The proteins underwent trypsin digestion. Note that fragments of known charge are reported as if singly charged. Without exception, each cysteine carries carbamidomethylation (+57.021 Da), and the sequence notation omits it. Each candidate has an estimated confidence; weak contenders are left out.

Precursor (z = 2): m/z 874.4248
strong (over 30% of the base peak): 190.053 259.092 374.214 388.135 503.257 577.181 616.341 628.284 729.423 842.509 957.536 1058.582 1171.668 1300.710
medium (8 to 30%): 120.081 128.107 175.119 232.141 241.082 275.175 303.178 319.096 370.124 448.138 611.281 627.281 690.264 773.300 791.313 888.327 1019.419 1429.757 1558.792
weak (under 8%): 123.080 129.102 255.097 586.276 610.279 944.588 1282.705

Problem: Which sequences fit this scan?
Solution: [Acetyl]-M[Oxidation]EEELTDLLLEAAGR
Confidence: secure

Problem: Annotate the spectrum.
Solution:
m/z 175.119: y1
m/z 232.141: y2
m/z 303.178: y3
m/z 374.214: y4
m/z 503.257: y5
m/z 616.341: y6
m/z 729.423: y7
m/z 842.509: y8
m/z 957.536: y9
m/z 1058.582: y10
m/z 1171.668: y11
m/z 1300.710: y12
m/z 1429.757: y13
m/z 1558.792: y14
m/z 190.053: b1
m/z 319.096: b2
m/z 448.138: b3
m/z 577.181: b4
m/z 690.264: b5
m/z 791.313: b6
m/z 1019.419: b8
m/z 1282.705: y12-H2O
m/z 255.097: b2-CH4SO
m/z 773.300: b6-H2O
m/z 888.327: b7-H2O
m/z 241.082: int(EE-H2O)
m/z 259.092: int(EE)
m/z 370.124: int(EEE-H2O)
m/z 388.135: int(EEE)